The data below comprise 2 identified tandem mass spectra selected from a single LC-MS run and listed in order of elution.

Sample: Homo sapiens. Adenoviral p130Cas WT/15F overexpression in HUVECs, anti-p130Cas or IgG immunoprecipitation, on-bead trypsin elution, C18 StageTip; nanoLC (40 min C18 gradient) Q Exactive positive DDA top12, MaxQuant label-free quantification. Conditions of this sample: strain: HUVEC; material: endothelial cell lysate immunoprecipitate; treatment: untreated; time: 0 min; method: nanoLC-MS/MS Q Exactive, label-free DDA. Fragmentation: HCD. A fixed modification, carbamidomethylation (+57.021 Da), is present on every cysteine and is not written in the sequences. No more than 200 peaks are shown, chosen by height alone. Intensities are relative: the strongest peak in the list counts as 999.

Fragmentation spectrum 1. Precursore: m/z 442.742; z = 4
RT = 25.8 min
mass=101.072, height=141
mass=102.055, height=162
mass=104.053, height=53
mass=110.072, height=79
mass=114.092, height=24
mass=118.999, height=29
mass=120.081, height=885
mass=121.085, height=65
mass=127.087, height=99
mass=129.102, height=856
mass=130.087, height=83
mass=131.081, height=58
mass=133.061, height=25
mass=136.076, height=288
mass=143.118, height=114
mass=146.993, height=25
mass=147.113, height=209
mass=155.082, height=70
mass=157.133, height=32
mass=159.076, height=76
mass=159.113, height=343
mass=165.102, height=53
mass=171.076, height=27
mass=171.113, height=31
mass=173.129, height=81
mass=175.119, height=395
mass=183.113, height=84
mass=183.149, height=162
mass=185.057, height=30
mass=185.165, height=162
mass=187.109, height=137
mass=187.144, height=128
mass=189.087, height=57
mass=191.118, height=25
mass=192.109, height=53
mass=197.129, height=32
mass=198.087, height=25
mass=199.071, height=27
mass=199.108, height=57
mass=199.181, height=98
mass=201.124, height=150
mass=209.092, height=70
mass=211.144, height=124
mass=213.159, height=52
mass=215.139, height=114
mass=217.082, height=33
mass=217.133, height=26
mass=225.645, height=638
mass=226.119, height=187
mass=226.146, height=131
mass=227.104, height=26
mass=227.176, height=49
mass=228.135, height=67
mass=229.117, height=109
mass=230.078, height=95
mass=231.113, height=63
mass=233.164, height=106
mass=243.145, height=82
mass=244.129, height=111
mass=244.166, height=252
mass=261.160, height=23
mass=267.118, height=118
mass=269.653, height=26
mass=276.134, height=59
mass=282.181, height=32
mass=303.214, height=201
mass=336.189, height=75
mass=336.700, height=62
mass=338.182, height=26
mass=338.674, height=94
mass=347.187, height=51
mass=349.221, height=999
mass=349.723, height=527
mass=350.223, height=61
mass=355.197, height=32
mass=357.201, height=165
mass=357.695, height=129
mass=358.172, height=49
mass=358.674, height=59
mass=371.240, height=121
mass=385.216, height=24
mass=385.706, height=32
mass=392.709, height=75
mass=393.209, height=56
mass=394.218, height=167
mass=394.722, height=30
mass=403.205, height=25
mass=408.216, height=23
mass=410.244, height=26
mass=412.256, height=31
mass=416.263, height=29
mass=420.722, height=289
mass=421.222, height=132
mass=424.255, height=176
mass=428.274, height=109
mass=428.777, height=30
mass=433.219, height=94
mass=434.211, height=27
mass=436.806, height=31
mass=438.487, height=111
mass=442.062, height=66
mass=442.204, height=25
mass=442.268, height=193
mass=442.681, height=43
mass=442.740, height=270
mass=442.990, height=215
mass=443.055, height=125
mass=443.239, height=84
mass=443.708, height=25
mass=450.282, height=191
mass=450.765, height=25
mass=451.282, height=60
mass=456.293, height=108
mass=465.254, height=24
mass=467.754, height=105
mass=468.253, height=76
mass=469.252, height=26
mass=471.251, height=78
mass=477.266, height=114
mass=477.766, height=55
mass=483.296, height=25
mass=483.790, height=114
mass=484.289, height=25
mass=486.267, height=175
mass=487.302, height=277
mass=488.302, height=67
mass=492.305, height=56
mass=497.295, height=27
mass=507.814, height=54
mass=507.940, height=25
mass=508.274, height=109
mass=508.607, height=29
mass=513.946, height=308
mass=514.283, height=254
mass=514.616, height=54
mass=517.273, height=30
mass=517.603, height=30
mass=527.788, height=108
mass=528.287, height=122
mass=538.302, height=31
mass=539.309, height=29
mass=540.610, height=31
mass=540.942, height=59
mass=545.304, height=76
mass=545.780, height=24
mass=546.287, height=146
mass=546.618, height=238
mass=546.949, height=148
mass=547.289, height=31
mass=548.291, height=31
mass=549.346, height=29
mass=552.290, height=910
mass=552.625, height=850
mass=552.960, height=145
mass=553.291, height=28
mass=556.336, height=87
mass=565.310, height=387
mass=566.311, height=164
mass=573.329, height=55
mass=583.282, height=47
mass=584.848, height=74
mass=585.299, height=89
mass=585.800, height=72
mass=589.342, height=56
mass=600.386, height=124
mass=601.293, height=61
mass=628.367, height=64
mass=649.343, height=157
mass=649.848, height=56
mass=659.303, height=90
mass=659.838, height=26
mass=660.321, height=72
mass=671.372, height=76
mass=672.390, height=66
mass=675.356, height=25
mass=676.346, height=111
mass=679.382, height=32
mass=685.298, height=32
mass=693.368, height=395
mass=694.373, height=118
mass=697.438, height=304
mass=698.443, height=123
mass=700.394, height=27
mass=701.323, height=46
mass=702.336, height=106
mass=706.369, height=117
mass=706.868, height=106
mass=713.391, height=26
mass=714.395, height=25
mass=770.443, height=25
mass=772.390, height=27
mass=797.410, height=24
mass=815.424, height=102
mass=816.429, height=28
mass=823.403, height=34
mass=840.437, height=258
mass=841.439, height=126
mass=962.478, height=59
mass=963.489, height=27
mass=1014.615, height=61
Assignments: 175.119 -> y1, 303.214 -> y2, 450.282 -> y3, 225.645 -> y3^2, 565.310 -> y4, 693.368 -> y5, 347.187 -> y5^2, 840.437 -> y6, 420.722 -> y6^2, 477.266 -> y7^2, 527.788 -> y8^2, 585.299 -> y9^2, 649.343 -> y10^2, 706.369 -> y11^2, 513.946 -> y12^3, 552.290 -> y13^3, 229.117 -> b2, 357.695 -> b6^2, 815.424 -> b7, 408.216 -> b7^2, 659.838 -> b11^2, 797.410 -> b13^2, 217.133 -> y3-NH3^2, 675.356 -> y5-H2O, 676.346 -> y5-NH3, 338.182 -> y5-H2O^2, 338.674 -> y5-NH3^2, 823.403 -> y6-NH3, 201.124 -> a2, 438.487 -> parent-NH3^4, 442.740 -> parent^4, 358.172 -> internal DKN, 371.240 -> internal KNK, 486.267 -> internal DKNK, 101.072 -> Imm-Q, 120.081 -> Imm-F, 121.085 -> Imm-F iso1, 226.146 -> y3^2 iso1, 421.222 -> y6^2 iso1, 442.990 -> parent^4 iso1, 443.239 -> parent^4 iso2, 451.282 -> y3 iso1, 477.766 -> y7^2 iso1, 514.283 -> y12^3 iso1, 514.616 -> y12^3 iso2, 528.287 -> y8^2 iso1, 552.625 -> y13^3 iso1, 552.960 -> y13^3 iso2, 553.291 -> y13^3 iso3, 566.311 -> y4 iso1, 585.800 -> y9^2 iso1, 649.848 -> y10^2 iso1, 694.373 -> y5 iso1, 706.868 -> y11^2 iso1, 816.429 -> b7 iso1, 841.439 -> y6 iso1
Candidate: IDKNKDTLFQDFKR
Confidence: 99%
Alternative assignments: -

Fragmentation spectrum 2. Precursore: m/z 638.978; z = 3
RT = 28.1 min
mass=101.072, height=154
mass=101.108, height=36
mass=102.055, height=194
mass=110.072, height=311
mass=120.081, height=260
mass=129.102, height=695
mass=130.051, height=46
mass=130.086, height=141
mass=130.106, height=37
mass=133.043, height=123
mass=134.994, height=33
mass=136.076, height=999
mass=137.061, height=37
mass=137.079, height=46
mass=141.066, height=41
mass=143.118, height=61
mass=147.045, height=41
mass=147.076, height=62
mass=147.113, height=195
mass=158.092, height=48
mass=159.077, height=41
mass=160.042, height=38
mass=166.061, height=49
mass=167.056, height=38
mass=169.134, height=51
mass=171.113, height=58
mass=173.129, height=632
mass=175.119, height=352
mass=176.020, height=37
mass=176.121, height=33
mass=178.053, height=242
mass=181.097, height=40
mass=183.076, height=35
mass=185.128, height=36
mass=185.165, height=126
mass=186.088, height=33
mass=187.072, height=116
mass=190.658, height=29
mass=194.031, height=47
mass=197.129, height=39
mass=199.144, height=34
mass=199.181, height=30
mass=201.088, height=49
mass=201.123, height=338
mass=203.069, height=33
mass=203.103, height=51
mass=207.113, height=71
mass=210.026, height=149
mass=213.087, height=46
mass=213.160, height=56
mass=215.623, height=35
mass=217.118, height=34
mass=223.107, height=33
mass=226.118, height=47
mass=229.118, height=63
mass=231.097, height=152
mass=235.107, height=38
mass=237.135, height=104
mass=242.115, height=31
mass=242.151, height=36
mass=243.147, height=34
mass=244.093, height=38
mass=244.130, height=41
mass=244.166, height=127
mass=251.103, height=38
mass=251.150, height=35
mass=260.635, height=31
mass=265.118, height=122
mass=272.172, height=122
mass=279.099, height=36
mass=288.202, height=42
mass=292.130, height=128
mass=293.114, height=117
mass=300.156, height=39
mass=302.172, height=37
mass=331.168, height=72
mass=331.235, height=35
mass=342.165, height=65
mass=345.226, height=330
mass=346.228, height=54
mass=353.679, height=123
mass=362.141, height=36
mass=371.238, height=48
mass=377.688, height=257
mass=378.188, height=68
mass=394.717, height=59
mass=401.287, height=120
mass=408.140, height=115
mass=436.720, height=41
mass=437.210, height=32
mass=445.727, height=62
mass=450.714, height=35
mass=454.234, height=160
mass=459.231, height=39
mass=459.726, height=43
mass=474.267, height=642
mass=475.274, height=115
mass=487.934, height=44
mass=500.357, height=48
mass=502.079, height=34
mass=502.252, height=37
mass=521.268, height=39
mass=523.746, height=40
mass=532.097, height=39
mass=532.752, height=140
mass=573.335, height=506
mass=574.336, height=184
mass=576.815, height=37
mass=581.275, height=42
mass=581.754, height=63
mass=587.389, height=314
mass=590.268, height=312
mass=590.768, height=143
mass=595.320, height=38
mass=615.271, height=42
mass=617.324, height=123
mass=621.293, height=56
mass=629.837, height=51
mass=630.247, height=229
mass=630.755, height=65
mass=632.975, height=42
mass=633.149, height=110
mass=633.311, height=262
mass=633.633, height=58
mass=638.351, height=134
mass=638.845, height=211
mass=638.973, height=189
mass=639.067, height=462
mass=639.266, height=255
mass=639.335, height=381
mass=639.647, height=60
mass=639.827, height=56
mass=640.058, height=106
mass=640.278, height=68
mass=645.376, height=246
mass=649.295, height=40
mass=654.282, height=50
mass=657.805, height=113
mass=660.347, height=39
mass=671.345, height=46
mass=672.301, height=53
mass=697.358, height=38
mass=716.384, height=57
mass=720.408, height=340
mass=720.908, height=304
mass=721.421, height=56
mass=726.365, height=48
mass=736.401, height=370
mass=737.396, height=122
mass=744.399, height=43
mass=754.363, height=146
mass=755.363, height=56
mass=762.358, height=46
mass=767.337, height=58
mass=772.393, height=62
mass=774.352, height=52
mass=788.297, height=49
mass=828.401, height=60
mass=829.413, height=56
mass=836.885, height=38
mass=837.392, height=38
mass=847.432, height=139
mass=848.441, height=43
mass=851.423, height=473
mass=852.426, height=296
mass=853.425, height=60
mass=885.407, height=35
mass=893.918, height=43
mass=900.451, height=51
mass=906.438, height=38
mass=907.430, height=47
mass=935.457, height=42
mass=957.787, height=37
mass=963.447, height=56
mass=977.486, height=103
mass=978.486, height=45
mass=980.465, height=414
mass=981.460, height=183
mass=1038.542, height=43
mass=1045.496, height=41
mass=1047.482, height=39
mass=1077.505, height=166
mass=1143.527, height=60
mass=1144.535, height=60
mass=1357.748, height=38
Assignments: 175.119 -> y1, 288.202 -> y2, 345.226 -> y3, 474.267 -> y4, 573.335 -> y5, 736.401 -> y6, 851.423 -> y7, 980.465 -> y8, 1143.527 -> y9, 836.885 -> y14^2, 893.918 -> y15^2, 243.147 -> b2, 371.238 -> b3, 671.345 -> b6, 772.393 -> b7, 935.457 -> b8, 532.752 -> b9^2, 590.268 -> b10^2, 158.092 -> y1-NH3, 963.447 -> y8-NH3, 885.407 -> y15-NH3^2, 226.118 -> b2-NH3, 459.231 -> b8-H2O^2, 523.746 -> b9-H2O^2, 581.754 -> b10-NH3^2, 101.108 -> a1, 744.399 -> a7, 632.975 -> parent-H2O^3, 638.973 -> parent^3, 300.156 -> internal EGL, 408.140 -> internal YED, 101.072 -> Imm-Q, 102.055 -> Imm-E, 136.076 -> Imm-Y, 137.079 -> Imm-Y iso1, 176.121 -> y1 iso1, 346.228 -> y3 iso1, 475.274 -> y4 iso1, 574.336 -> y5 iso1, 590.768 -> b10^2 iso1, 837.392 -> y14^2 iso1, 852.426 -> y7 iso1, 853.425 -> y7 iso2, 981.460 -> y8 iso1, 1144.535 -> y9 iso1
Candidate: KNKDQGTYEDYVEGLR
Confidence: 99%
Alternative assignments: -